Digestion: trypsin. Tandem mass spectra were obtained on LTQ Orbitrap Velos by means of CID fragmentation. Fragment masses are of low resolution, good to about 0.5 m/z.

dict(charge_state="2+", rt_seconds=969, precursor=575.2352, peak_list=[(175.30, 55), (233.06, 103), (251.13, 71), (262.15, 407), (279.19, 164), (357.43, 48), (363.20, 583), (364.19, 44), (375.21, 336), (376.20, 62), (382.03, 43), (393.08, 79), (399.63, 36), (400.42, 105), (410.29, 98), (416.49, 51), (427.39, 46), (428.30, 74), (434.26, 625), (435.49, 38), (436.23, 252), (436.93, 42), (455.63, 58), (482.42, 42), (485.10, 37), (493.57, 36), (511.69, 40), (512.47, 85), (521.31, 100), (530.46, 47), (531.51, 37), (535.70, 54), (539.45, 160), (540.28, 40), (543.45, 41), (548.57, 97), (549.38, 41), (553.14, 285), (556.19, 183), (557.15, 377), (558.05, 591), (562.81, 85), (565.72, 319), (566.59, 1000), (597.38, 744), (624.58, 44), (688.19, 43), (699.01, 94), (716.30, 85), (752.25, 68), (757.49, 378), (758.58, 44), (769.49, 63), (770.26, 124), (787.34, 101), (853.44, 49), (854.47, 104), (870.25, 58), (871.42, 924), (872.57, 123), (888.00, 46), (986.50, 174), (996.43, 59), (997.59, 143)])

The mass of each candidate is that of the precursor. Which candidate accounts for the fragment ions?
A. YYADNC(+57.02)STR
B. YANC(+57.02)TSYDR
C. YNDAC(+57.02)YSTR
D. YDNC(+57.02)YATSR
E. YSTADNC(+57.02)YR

(D)
Matching the b and y ions to the spectrum gives 8 for A, 4 for B, 10 for C, 16 for D and 6 for E.

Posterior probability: 99%
Fragment annotation:
- y1, 175.30
- y2, 262.15
- y3, 363.20
- y4, 434.26
- y5, 597.38
- y6, 757.49
- y7, 871.42
- y7 2+, 436.23
- y8, 986.50
- b2, 279.19
- b3, 393.08
- b4, 553.14
- b5, 716.30
- b6, 787.34
- y7-H2O, 853.44
- y7-NH3, 854.47
- b3-H2O, 375.21
- b6-NH3, 770.26
- a2, 251.13
- p-H2O 2+, 566.59
- y3 iso1, 364.19
- y6 iso1, 758.58
- y7 iso1, 872.57